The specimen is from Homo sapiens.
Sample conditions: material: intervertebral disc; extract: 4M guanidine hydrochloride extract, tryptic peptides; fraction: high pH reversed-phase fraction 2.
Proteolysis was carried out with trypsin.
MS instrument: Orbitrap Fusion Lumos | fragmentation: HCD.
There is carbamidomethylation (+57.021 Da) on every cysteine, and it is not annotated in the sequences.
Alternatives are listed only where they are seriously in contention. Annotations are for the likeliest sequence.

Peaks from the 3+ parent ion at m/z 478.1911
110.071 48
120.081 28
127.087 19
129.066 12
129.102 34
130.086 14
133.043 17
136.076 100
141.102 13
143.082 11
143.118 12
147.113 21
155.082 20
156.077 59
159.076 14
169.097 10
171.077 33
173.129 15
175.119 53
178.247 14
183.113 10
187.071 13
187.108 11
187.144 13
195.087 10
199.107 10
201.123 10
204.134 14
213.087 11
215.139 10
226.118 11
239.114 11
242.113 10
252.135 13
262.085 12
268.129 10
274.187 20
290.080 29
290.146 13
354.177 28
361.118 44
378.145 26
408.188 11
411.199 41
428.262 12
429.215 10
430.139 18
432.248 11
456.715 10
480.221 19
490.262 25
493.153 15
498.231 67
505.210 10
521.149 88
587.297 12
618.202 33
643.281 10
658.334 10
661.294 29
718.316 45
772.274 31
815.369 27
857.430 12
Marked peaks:
y1: 156.077
y2^2: 129.066
y3: 354.177
y4: 411.199
y5: 498.231
y6: 661.294
y7: 718.316
y8: 815.369
y8^2: 408.188
y9^2: 456.715
b2: 290.080
b3: 361.118
b4: 521.149
b5: 618.202
b7: 772.274
y2-H2O: 239.114
y5-H2O: 480.221
y6-H2O: 643.281
a1: 133.043
a2: 262.085
a4: 493.153
int PG-CO: 127.087
int PG: 155.082
int PT: 199.107
int SGP: 242.113
int PPG: 252.135
Imm-H: 110.071
Imm-Y: 136.076
Suggested sequence: CEACPPGYSGPTH, 0.99
Theoretical neutral mass: 1431.5547 Da; Termini: one end was not made by the enzyme; Order not fixed by the main ion series: C1-E2